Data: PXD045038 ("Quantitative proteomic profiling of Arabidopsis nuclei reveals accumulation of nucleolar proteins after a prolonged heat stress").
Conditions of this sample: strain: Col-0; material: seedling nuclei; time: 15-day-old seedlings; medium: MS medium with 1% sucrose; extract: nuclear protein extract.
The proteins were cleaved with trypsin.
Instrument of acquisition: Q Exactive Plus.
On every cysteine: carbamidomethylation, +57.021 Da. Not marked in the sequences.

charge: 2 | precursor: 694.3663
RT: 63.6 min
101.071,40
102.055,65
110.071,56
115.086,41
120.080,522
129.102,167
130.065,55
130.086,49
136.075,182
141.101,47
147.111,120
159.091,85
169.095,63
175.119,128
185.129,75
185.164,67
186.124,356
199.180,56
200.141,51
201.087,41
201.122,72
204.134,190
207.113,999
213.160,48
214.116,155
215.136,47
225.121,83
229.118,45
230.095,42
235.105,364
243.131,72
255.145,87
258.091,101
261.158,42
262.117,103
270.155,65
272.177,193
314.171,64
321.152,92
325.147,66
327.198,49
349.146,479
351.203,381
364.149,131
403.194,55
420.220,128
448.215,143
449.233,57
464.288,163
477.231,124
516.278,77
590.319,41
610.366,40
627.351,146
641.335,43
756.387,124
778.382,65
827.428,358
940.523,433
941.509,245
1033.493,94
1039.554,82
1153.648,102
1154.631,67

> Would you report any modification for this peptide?
No.

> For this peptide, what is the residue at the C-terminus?
It is lysine (K).

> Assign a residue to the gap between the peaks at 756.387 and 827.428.
That is a gap of 71.041, so it matches alanine (A) (residue mass 71.037).

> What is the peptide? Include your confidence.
{"SFNVLAEYLFGK": "high"}

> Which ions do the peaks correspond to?
ion	m/z
a2	207.11
imm. F	120.08
b3	349.15
y8	940.52
y3	351.20
b2	235.11
y7	827.43
y2-H2O	186.12
y2	204.13
imm. Y	136.08
y1-H2O	129.10
y4	464.29
int. NV	214.12
y5	627.35
b4	448.22
int. AEY	364.15
a4	420.22
y6	756.39
int. LAEY	477.23
y1	147.11
int. FN	262.12
a3	321.15
int. LA	185.13
int. VL-CO	185.16
imm. E	102.06
int. LAE	314.17
y1-NH3	130.09
int. VL	213.16
int. LF	261.16
int. AE	201.09

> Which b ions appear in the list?
b2, b3 and b4.

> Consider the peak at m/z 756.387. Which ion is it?
The peak at m/z 756.387 is the ion y6, which here means the last 6 residues (EYLFGK), charge 1+.